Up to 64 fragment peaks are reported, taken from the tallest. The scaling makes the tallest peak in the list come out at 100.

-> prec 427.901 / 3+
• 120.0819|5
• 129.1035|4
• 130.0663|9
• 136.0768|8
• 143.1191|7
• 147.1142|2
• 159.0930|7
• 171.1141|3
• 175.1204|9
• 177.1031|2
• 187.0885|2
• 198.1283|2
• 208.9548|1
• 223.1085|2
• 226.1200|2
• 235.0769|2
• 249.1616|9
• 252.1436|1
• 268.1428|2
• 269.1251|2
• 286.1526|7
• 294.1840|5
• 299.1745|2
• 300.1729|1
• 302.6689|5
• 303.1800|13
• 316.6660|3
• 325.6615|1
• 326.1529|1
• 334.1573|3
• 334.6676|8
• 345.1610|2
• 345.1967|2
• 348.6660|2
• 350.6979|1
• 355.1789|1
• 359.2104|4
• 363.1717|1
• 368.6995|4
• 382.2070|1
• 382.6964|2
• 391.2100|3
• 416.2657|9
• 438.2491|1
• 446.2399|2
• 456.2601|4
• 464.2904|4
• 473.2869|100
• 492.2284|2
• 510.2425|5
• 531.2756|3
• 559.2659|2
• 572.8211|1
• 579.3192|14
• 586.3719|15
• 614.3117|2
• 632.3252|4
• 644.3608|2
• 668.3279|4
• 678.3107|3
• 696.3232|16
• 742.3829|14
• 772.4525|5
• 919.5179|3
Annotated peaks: 175.1204 y1; 303.1800 y2; 416.2657 y3; 473.2869 y4; 586.3719 y5; 772.4525 y6; 919.5179 y7; 235.0769 b2; 363.1717 b3; 510.2425 b4; 696.3232 b5; 348.6660 b5^2+; 286.1526 y2-17; 456.2601 y4-17; 299.1745 b3-64; 345.1610 b3-18; 446.2399 b4-64; 492.2284 b4-18; 632.3252 b5-64; 678.3107 b5-18; 668.3279 a5; 143.1191 int. IG-28; 171.1141 int. IG; 300.1729 int. WI; 334.1573 int. FW; 120.0819 immonium F; 159.0930 immonium W
ID: M[Oxidation]SKFWIGLQR
Probability correct: 99%
Formula: C59H92N16O14S; Explained intensity: 64%; Bonds covered: 8 of 9; Protein: Complement component C1q receptor (CD93, Q9NPY3); Location: 90-99; Stretches of unproven order: M1-S2

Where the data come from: Species of origin: Homo sapiens. Protein digestion was performed with trypsin. The method of fragmentation was HCD.